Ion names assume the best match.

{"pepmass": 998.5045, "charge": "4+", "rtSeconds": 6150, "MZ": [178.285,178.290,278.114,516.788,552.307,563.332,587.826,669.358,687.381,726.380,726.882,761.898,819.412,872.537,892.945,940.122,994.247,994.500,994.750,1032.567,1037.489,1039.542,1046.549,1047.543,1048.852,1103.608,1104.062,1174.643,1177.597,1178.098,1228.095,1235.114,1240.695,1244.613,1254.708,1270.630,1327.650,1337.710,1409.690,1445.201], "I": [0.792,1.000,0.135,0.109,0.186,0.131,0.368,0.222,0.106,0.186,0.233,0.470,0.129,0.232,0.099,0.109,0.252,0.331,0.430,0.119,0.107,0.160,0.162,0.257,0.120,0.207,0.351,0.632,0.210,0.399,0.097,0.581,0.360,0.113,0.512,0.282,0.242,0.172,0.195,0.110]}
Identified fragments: -
Call: no peptide assigned

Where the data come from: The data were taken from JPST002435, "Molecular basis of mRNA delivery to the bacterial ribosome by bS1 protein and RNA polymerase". The sample was prepared from Escherichia coli. Experimental condition: fraction: peptide SEC fraction 5. Proteolytic enzyme: trypsin. Measured on Orbitrap Fusion Lumos (HCD).